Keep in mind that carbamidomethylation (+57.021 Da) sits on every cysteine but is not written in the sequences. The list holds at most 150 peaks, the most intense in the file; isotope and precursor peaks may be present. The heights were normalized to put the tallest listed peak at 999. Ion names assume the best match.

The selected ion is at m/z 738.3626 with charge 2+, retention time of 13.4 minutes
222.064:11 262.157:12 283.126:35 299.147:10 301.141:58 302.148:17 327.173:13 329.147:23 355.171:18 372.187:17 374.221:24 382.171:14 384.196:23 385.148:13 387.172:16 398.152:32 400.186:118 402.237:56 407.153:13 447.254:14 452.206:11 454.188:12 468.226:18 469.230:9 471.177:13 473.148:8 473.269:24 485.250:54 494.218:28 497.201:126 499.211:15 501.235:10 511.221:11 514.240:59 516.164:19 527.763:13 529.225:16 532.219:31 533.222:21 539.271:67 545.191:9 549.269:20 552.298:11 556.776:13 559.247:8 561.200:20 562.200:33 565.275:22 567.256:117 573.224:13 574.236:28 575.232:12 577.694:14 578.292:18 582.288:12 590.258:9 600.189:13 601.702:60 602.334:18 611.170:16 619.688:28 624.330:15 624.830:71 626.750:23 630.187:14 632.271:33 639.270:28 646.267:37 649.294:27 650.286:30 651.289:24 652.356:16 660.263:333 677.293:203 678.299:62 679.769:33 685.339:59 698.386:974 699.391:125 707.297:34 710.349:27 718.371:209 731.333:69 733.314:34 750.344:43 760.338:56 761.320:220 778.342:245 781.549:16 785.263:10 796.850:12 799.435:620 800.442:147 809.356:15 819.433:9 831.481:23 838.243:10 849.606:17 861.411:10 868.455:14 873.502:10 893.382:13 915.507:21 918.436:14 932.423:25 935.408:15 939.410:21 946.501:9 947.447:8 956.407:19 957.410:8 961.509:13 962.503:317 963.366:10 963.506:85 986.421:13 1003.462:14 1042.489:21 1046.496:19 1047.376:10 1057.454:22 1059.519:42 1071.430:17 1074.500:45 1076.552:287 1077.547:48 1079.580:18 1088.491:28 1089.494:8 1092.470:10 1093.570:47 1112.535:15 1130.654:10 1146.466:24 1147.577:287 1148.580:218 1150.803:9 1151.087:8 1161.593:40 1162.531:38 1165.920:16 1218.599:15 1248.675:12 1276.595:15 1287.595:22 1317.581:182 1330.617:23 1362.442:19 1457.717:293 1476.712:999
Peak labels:
ion	m/z
y4	402.24
y5 +A	473.27
y8 +PGA	698.39
y9 +T	799.44
y10 +Y	962.50
y11 +N	1076.55
y12 +A	1147.58
b4	329.15
b5 +A	400.19
b7 +NY	677.29
b8 +T	778.34
b10 +PG	932.42
b11 +A	1003.46
b12 +A	1074.50
y11-NH3	1059.52
b5-H2O	382.17
b6-NH3	497.20
b7-NH3	660.26
b8-H2O	760.34
b8-NH3	761.32
b11-NH3	986.42
b12-NH3	1057.45
a5	372.19
a7	649.29
a8	750.34
a12	1046.50
b7 M+1	678.30
y8 M+1	699.39
y9 M+1	800.44
y10 M+1	963.51
y11 M+1	1077.55
y12 M+1	1148.58
First choice: GGDVANYTPGAASPAK, probability 99%
Calculated mass: 1474.7052 Da
Share of listed intensity explained: 54%
Backbone bonds with an ion: 8 of 15
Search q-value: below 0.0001
Precursor neutral mass: 1474.711 Da

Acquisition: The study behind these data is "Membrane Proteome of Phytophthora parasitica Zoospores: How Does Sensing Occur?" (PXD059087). Sample from Phytophthora nicotianae. Conditions of this sample: material: zoospore flagella membrane fraction; time: zoospore stage; medium: V8 liquid medium, then 2% water agar for 7 days, zoospores released in water; extract: membrane-enriched (Mem-PER), SDS-PAGE gel band in-gel tryptic digest. Proteins were subjected to digestion with trypsin. Recorded on timsTOF Pro.